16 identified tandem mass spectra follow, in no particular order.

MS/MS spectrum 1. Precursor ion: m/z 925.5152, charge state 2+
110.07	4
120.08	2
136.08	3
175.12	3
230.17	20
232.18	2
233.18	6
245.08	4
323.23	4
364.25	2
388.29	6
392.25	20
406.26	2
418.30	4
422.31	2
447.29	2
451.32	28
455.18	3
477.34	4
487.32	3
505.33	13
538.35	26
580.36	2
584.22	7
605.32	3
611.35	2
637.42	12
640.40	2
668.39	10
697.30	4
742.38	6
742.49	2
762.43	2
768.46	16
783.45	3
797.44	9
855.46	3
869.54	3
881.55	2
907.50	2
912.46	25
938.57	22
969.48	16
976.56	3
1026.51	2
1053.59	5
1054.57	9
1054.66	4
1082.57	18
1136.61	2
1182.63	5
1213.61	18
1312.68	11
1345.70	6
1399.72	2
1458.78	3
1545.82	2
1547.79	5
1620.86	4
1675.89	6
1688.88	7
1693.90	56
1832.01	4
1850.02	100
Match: (+304.21)-SIYEDGIMVSK(+304.21) - firm
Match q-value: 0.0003
Matched peaks: 136.08 Y immonium; 245.08 int ED; 364.25 a1; 392.25 b1; 451.32 y1; 477.34 a2; 487.32 b2-H2O; 505.33 b2; 538.35 y2; 637.42 y3; 640.40 a3; 668.39 b3; 768.46 y4; 797.44 b4; 881.55 y5; 912.46 b5; 938.57 y6; 969.48 b6; 1053.59 y7; 1054.57 a7; 1082.57 b7; 1182.63 y8; 1213.61 b8; 1312.68 b9; 1345.70 y9; 1399.72 b10; 1458.78 y10; 1850.02 precursor

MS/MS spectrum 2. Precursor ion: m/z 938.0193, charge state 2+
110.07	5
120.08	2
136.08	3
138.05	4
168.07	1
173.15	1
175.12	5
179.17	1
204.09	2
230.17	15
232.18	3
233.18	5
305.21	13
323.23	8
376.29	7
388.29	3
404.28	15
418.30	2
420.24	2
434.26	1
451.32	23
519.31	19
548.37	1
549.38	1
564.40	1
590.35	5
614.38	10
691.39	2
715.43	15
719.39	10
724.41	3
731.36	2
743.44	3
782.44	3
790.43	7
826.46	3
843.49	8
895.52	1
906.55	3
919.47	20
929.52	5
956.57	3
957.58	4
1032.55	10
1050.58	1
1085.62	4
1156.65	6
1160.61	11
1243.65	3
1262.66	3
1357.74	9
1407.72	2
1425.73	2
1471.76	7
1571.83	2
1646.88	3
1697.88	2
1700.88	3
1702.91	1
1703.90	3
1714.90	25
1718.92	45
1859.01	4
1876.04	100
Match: (+304.21)-VDAEAELQTYK(+304.21) - firm
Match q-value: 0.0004
Matched peaks: 136.08 Y immonium; 305.21 cleaved tag; 376.29 a1; 404.28 b1; 451.32 y1; 519.31 b2; 590.35 b3; 614.38 y2; 691.39 a4; 715.43 y3; 719.39 b4; 790.43 b5; 826.46 y4-NH3; 843.49 y4; 919.47 b6; 956.57 y5; 957.58 y5 iso1; 1032.55 b7; 1085.62 y6; 1156.65 y7; 1160.61 b8; 1243.65 b9-H2O; 1471.76 y10

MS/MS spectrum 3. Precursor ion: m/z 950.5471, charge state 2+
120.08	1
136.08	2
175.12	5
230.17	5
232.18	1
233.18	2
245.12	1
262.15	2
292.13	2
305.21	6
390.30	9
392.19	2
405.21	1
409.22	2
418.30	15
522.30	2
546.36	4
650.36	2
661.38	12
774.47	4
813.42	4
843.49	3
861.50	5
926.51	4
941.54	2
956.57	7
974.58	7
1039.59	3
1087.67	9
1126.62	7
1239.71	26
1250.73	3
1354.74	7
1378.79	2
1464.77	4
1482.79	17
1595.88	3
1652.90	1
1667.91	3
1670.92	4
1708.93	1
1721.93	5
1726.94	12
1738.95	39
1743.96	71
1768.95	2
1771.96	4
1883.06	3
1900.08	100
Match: (+304.21)-IQDLSLLYQLFSR - firm
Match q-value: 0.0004
Matched peaks: 120.08 F immonium; 136.08 Y immonium; 175.12 y1; 245.12 y2-NH3; 262.15 y2; 305.21 cleaved tag; 390.30 a1; 392.19 y3-NH3; 405.21 int LYQ; 409.22 y3; 418.30 b1; 522.30 y4; 546.36 b2; 650.36 y5; 661.38 b3; 774.47 b4; 813.42 y6; 843.49 b5-H2O; 861.50 b5; 926.51 y7; 941.54 precursor-H2O^2; 956.57 b6-H2O; 974.58 b6; 1039.59 y8; 1087.67 b7; 1126.62 y9; 1239.71 y10; 1250.73 b8; 1354.74 y11; 1378.79 b9; 1464.77 y12-H2O; 1482.79 y12; 1708.93 b12-NH3; 1900.08 precursor

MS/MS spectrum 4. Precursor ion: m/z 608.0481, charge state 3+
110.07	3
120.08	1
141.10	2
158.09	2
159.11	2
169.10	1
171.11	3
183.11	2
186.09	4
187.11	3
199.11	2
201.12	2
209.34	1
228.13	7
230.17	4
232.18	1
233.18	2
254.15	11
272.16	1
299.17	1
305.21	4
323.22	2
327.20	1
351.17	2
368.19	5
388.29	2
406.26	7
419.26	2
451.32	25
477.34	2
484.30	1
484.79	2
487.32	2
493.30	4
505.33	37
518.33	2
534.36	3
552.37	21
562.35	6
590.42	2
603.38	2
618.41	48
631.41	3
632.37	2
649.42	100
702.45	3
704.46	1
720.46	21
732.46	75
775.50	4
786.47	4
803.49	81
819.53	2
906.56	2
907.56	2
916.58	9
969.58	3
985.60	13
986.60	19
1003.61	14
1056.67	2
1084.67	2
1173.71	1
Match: (+304.21)-TVINALSVAPTK(+304.21) - firm
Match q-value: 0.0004
Matched peaks: 141.10 int AP-CO; 158.09 int NA-CO; 159.11 int SV-CO; 169.10 int AP; 171.11 int VA; 183.11 int LS-H2O; 186.09 int NA; 187.11 int SV; 199.11 int PT; 201.12 int LS; 228.13 int IN; 254.15 int ALS-H2O; 272.16 int ALS; 299.17 int INA; 305.21 cleaved tag; 327.20 int VIN; 406.26 b1; 451.32 y1; 477.34 a2; 487.32 b2-H2O; 505.33 b2; 534.36 y2-H2O; 552.37 y2; 590.42 a3; 618.41 b3; 631.41 y3-H2O; 649.42 y3; 702.45 y4-H2O; 704.46 a4; 720.46 y4; 732.46 b4; 775.50 a5; 786.47 b5-NH3; 803.49 b5; 819.53 y5; 906.56 y6; 916.58 b6; 985.60 b7-H2O; 1003.61 b7; 1084.67 b8-H2O; 1173.71 b9

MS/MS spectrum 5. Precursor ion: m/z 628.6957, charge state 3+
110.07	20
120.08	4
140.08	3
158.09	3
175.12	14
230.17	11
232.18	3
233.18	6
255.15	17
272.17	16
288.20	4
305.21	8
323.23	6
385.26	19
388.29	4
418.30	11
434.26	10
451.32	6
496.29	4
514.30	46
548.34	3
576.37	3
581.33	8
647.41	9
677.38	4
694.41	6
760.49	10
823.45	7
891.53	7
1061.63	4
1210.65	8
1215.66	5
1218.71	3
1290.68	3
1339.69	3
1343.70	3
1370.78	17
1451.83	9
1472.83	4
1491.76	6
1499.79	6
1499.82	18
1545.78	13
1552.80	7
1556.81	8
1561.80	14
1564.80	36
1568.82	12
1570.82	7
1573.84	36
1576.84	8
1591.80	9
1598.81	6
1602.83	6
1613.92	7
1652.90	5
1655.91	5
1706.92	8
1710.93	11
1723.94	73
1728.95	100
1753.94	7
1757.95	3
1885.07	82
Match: (+304.21)-EFLEK(+304.21)DELPR - firm
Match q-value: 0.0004
Matched peaks: 120.08 F immonium; 158.09 y1-NH3; 175.12 y1; 255.15 y2-NH3; 272.17 y2; 305.21 cleaved tag; 385.26 y3; 434.26 b1; 496.29 y4-H2O; 514.30 y4; 581.33 b2; 677.38 b6-NH3^2; 694.41 b3; 823.45 b4; 1061.63 y6; 1370.78 b6; 1499.82 b7

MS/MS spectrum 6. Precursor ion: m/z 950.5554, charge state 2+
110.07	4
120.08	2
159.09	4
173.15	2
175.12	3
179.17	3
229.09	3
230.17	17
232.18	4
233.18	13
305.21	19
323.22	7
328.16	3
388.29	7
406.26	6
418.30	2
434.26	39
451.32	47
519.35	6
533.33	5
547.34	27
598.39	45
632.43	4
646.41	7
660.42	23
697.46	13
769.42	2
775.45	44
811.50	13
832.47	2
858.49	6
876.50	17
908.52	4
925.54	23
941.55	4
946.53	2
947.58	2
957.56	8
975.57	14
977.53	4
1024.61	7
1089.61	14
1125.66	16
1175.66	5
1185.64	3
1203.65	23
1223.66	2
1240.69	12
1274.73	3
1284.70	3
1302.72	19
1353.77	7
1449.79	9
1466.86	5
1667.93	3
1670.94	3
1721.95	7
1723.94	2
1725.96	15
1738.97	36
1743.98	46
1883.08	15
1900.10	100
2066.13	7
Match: (+304.21)-ELLDTVNNVFK(+304.21) - firm
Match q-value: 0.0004
Matched peaks: 120.08 F immonium; 229.09 int NN; 305.21 cleaved tag; 328.16 int VNN; 406.26 a1; 434.26 b1; 451.32 y1; 519.35 a2; 547.34 b2; 598.39 y2; 632.43 a3; 660.42 b3; 697.46 y3; 775.45 b4; 811.50 y4; 858.49 b5-H2O; 876.50 b5; 908.52 y5-NH3; 925.54 y5; 941.55 precursor-H2O^2; 947.58 a6; 957.56 b6-H2O; 975.57 b6; 1024.61 y6; 1089.61 b7; 1125.66 y7; 1175.66 a8; 1185.64 b8-H2O; 1203.65 b8; 1223.66 y8-NH3; 1240.69 y8; 1274.73 a9; 1284.70 b9-H2O; 1302.72 b9; 1353.77 y9; 1449.79 b10; 1466.86 y10; 1900.10 precursor

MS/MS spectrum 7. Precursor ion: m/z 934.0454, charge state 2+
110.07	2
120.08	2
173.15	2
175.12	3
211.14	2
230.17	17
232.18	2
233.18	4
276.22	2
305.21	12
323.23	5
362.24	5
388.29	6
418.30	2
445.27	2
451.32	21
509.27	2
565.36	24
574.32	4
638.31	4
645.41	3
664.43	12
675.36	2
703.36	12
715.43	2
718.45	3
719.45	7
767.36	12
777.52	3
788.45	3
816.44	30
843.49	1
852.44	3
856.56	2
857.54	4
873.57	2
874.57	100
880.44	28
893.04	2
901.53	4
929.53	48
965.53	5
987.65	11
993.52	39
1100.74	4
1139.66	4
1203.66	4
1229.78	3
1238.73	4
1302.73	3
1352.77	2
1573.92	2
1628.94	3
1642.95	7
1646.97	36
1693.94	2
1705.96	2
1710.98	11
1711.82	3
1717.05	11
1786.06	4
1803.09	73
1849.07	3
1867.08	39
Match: (+304.21)-GM(+15.99)EELIPLVNK(+304.21) - firm
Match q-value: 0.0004
Matched peaks: 211.14 int IP; 305.21 cleaved tag; 362.24 b1; 445.27 b2-CH4SO; 451.32 y1; 509.27 b2; 565.36 y2; 574.32 b3-CH4SO; 638.31 b3; 664.43 y3; 703.36 b4-CH4SO; 767.36 b4; 777.52 y4; 816.44 b5-CH4SO; 852.44 a5; 857.54 y5-NH3; 874.57 y5; 880.44 b5; 929.53 b6-CH4SO; 965.53 a6; 987.65 y6; 993.52 b6; 1100.74 y7; 1139.66 b8-CH4SO; 1203.66 b8; 1229.78 y8; 1238.73 b9-CH4SO; 1302.73 b9; 1352.77 b10-CH4SO; 1867.08 precursor

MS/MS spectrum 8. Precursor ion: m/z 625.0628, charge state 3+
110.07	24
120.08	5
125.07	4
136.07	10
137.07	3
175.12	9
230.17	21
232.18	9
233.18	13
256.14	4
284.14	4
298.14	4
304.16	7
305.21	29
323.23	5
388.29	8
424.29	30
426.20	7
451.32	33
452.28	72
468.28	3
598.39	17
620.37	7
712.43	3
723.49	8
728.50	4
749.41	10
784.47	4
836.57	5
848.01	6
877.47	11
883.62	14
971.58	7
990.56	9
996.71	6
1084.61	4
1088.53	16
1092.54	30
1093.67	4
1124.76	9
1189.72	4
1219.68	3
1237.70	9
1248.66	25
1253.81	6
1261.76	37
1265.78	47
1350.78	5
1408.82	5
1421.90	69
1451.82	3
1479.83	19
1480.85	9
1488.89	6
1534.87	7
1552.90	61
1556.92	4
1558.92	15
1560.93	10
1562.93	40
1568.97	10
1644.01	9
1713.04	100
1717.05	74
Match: (+304.21)-AMLEQLK(+304.21)K(+304.21) - good
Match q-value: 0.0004
Matched peaks: 305.21 cleaved tag; 451.32 y1; 620.37 b3; 749.41 b4; 877.47 b5; 883.62 y2; 990.56 b6; 996.71 y3; 1124.76 y4; 1253.81 y5

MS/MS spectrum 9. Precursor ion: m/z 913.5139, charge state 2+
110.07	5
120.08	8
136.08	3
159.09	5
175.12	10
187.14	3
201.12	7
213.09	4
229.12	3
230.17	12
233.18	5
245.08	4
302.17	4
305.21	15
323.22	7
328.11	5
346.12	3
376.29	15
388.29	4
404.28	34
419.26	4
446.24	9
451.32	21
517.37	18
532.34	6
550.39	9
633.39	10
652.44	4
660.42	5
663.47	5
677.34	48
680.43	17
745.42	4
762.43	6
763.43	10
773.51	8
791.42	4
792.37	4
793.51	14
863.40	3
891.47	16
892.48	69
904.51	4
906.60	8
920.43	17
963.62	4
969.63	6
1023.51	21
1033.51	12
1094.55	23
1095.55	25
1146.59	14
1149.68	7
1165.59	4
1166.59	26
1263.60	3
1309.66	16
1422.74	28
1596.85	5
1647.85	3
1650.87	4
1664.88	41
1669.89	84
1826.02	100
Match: (+304.21)-VLYLLGADAGC(+57.02)ITR - firm
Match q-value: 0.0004
Matched peaks: 136.08 Y immonium; 175.12 y1; 305.21 cleaved tag; 376.29 a1; 404.28 b1; 517.37 b2; 652.44 a3; 677.34 y6; 680.43 b3; 792.37 y7; 793.51 b4; 863.40 y8; 904.51 precursor-H2O^2; 906.60 b5; 920.43 y9; 963.62 b6; 1033.51 y10; 1146.59 y11; 1149.68 b8; 1309.66 y12; 1422.74 y13; 1826.02 precursor

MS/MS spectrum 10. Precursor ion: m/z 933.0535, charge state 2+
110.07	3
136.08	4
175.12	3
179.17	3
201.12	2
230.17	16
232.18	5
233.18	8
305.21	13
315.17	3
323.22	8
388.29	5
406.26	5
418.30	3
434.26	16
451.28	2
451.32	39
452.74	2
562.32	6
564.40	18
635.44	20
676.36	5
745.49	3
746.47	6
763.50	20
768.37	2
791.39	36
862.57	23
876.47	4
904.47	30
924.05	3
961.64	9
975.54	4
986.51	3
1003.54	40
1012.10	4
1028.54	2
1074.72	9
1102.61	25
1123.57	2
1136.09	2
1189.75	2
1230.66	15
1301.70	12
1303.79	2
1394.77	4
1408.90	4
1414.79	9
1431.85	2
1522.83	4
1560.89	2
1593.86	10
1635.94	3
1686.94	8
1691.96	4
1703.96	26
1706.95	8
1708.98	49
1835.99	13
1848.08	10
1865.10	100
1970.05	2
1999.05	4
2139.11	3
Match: (+304.21)-EQNDLVVQALK(+304.21) - firm
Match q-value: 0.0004
Matched peaks: 305.21 cleaved tag; 406.26 a1; 434.26 b1; 451.32 y1; 562.32 b2; 564.40 y2; 635.44 y3; 676.36 b3; 745.49 y4-H2O; 746.47 y4-NH3; 763.50 y4; 791.39 b4; 862.57 y5; 876.47 a5; 904.47 b5; 924.05 precursor-H2O^2; 961.64 y6; 975.54 a6; 986.51 b6-NH3; 1003.54 b6; 1074.72 y7; 1102.61 b7; 1189.75 y8; 1230.66 b8; 1301.70 b9; 1303.79 y9; 1414.79 b10; 1431.85 y10; 1865.10 precursor

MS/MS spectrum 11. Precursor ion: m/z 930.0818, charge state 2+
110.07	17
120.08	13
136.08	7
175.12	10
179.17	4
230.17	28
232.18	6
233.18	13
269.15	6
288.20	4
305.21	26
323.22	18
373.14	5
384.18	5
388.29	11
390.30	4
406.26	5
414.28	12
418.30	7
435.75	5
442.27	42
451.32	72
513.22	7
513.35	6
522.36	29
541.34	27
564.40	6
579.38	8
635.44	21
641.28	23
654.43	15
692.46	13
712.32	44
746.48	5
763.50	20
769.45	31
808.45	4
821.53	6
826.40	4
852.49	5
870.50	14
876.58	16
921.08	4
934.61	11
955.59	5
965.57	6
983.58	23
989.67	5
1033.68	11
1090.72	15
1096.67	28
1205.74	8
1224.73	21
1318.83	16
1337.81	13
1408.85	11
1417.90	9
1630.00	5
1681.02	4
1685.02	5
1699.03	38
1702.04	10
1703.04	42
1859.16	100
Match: (+304.21)-HVLDTLIQLAK(+304.21) - firm
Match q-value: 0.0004
Matched peaks: 110.07 H immonium; 305.21 cleaved tag; 414.28 a1; 435.75 b5^2; 442.27 b1; 451.32 y1; 513.35 a2; 522.36 y2; 541.34 b2; 635.44 y3; 654.43 b3; 746.48 y4-NH3; 763.50 y4; 769.45 b4; 852.49 b5-H2O; 870.50 b5; 876.58 y5; 921.08 precursor-H2O^2; 955.59 a6; 965.57 b6-H2O; 983.58 b6; 989.67 y6; 1090.72 y7; 1096.67 b7; 1205.74 y8; 1224.73 b8; 1318.83 y9; 1337.81 b9; 1408.85 b10; 1417.90 y10; 1859.16 precursor

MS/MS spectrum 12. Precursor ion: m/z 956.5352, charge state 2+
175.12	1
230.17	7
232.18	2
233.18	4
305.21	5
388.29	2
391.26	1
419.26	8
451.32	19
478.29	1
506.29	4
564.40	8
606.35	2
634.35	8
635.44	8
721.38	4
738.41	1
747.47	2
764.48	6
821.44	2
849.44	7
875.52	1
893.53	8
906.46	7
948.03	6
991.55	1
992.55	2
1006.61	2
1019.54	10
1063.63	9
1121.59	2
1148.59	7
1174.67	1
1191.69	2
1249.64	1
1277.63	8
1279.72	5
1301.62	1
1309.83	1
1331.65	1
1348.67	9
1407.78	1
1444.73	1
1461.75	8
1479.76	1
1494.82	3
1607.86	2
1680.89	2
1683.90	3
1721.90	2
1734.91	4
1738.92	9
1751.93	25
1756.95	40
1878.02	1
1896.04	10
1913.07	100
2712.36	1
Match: (+304.21)-NSQSQGIEEALK(+304.21) - firm
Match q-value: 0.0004
Matched peaks: 305.21 cleaved tag; 391.26 a1; 419.26 b1; 451.32 y1; 478.29 a2; 506.29 b2; 564.40 y2; 606.35 a3; 634.35 b3; 635.44 y3; 721.38 b4; 738.41 y11-H2O^2; 764.48 y4; 821.44 a5; 849.44 b5; 875.52 y5-H2O; 893.53 y5; 906.46 b6; 991.55 a7; 1006.61 y6; 1019.54 b7; 1063.63 y7; 1148.59 b8; 1174.67 y8-NH3; 1191.69 y8; 1249.64 a9; 1277.63 b9; 1331.65 b10-NH3; 1348.67 b10; 1444.73 b11-NH3; 1461.75 b11

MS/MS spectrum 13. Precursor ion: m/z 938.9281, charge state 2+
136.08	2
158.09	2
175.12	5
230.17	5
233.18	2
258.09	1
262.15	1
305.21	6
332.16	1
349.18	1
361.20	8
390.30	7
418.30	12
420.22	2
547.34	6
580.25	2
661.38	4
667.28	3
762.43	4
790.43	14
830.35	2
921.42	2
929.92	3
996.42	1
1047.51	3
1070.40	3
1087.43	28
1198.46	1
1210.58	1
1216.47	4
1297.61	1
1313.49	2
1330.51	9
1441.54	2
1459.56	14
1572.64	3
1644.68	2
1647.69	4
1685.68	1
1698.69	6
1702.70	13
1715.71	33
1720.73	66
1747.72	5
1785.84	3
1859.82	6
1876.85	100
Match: (+304.21)-IENEPC(+57.02)YSC(+57.02)ASSR - firm
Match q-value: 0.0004
Matched peaks: 136.08 Y immonium; 158.09 y1-NH3; 175.12 y1; 262.15 y2; 305.21 cleaved tag; 332.16 y3-NH3; 349.18 y3; 390.30 a1; 418.30 b1; 420.22 y4; 547.34 b2; 580.25 y5; 661.38 b3; 667.28 y6; 762.43 a4; 790.43 b4; 830.35 y7; 929.92 precursor-H2O^2; 1047.51 b6; 1070.40 y9-NH3; 1087.43 y9; 1198.46 y10-H2O; 1210.58 b7; 1216.47 y10; 1297.61 b8; 1313.49 y11-NH3; 1330.51 y11; 1441.54 y12-H2O; 1459.56 y12; 1876.85 precursor

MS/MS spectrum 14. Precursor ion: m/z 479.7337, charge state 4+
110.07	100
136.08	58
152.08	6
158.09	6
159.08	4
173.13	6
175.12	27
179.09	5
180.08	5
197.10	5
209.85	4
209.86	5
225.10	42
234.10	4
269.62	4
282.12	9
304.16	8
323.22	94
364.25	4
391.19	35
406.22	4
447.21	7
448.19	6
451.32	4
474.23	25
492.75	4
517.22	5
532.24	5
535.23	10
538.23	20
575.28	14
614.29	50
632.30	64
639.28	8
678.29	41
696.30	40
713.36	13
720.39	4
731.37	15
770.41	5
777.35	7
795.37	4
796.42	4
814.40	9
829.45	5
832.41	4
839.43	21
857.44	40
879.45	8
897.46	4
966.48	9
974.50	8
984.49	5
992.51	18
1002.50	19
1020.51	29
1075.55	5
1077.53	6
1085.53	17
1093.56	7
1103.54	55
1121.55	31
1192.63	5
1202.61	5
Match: (+304.21)-HSGPSSYTVGTM(+15.99)SER - firm
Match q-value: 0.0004
Matched peaks: 110.07 H immonium; 136.08 Y immonium; 158.09 y1-NH3; 159.08 int GT; 175.12 y1; 269.62 y4^2; 304.16 y2; 391.19 y3; 474.23 y4-CH4SO; 538.23 y4; 575.28 y5-CH4SO; 632.30 y6-CH4SO; 639.28 y5; 678.29 y6-H2O; 696.30 y6; 731.37 y7-CH4SO; 770.41 b5; 777.35 y7-H2O; 795.37 y7; 829.45 a6; 832.41 y8-CH4SO; 839.43 b6-H2O; 857.44 b6; 992.51 a7; 1002.50 b7-H2O; 1020.51 b7; 1093.56 a8; 1103.54 b8-H2O; 1121.55 b8; 1202.61 b9-H2O

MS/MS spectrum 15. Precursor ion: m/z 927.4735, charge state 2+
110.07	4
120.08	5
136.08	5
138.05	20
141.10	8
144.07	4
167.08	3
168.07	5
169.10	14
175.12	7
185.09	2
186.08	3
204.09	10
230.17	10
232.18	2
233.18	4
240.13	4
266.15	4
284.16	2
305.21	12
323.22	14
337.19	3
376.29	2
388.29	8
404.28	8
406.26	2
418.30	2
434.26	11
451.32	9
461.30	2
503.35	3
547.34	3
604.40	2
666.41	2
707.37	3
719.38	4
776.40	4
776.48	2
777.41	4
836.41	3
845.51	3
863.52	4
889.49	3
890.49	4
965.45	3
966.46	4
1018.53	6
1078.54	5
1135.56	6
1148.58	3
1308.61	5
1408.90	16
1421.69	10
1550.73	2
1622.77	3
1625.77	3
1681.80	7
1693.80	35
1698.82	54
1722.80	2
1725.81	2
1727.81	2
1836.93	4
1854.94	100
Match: (+304.21)-ELC(+57.02)EELGPAAASFR - good
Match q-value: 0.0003
Matched peaks: 120.08 F immonium; 175.12 y1; 305.21 cleaved tag; 406.26 a1; 434.26 b1; 547.34 b2; 707.37 b3; 719.38 y7; 776.40 y8; 836.41 b4; 889.49 y9; 965.45 b5; 966.46 b5 iso1; 1018.53 y10; 1078.54 b6; 1135.56 b7

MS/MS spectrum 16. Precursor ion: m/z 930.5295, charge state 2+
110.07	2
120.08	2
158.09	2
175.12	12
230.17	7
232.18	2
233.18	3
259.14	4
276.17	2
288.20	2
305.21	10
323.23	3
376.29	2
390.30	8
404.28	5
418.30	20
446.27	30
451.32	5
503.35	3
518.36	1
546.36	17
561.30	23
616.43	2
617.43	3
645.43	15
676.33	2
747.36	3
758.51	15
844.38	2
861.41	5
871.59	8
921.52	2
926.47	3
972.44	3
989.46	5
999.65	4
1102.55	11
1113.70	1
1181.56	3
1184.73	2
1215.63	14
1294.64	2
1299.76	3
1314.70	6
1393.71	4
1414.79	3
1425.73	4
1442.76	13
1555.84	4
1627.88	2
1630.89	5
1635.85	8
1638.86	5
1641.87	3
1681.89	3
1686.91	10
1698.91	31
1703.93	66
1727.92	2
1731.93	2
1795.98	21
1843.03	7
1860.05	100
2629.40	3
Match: (+304.21)-LQVLLQNADDAVTR - firm
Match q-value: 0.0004
Matched peaks: 158.09 y1-NH3; 175.12 y1; 259.14 y2-NH3; 276.17 y2; 305.21 cleaved tag; 390.30 a1; 418.30 b1; 446.27 y4; 518.36 a2; 546.36 b2; 561.30 y5; 617.43 a3; 645.43 b3; 676.33 y6; 747.36 y7; 758.51 b4; 844.38 y8-NH3; 861.41 y8; 871.59 b5; 921.52 precursor-H2O^2; 972.44 y9-NH3; 989.46 y9; 999.65 b6; 1102.55 y10; 1113.70 b7; 1184.73 b8; 1215.63 y11; 1299.76 b9; 1314.70 y12; 1414.79 b10; 1425.73 y13-NH3; 1442.76 y13; 1860.05 precursor

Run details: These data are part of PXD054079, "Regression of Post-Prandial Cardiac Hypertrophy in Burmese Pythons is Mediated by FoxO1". The sample was obtained from Python bivittatus. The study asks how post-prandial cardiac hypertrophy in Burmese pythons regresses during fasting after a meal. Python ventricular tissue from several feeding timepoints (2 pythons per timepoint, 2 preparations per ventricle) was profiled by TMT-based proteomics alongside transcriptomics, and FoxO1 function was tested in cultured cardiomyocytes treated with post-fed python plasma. Ventricle lysed in SDS buffer, reduced/alkylated, SP3 digestion with Lys-C/trypsin, TMTpro 16-plex labelling, high-pH reversed-phase fractionation into 12 fractions, nano C18 LC on Q Exactive HF-X, HCD MS2 data-dependent top-15. The peptides result from digestion with trypsin. The instrument in this experiment was Q Exactive HF-X. Multiply charged fragments may be listed at their singly charged m/z, since the data were charge-deconvoluted.